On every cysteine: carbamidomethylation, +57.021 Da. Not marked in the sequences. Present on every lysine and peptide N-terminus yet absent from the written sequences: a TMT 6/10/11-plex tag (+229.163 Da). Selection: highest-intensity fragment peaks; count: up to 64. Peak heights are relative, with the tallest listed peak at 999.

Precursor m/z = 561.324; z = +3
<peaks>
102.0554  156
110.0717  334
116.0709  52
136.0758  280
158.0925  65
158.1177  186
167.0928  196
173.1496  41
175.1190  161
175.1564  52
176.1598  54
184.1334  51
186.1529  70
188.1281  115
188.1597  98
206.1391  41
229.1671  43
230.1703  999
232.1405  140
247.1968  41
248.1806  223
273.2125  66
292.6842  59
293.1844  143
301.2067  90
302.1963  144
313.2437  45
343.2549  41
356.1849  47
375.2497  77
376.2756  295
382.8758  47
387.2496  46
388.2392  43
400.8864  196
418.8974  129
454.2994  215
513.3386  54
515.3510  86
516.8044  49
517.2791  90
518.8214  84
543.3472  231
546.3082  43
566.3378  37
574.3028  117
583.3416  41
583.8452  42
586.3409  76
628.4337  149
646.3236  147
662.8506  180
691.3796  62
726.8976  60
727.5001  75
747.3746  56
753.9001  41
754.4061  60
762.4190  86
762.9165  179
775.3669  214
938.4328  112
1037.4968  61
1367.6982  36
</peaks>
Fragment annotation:
- 376.2756: y1
- 454.2994: y5++
- 518.8214: y6++
- 583.3416: y7++
- 691.3796: y9++
- 301.2067: b1
- 388.2392: b2
- 517.2791: b3
- 646.3236: b4
- 775.3669: b5
- 938.4328: b6
- 1037.4968: b7
- 515.3510: y2-NH3
- 628.4337: y3-NH3
- 727.5001: y4-NH3
- 273.2125: a1
- 747.3746: a5
- 102.0554: imm(E)
- 136.0758: imm(Y)
- 230.1703: whole tag
- 583.8452: y7++ isotope
Rank 1: ASEEEYVIRK, probability 0.99
Modified residues: only the fixed ones; Monoisotopic mass: 1680.9452 Da; Share of listed intensity explained: 45%; Backbone bonds with an ion: 8 of 9; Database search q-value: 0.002; Source protein: Rho guanine nucleotide exchange factor 6 (Arhgef6, Q8K4I3); Residues whose order the peaks leave open: I8-R9

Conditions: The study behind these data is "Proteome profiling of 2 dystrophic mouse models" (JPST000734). The sample is from Mus musculus. Digestion was done with trypsin. Peptides were fragmented with HCD and the spectra were recorded on Q Exactive.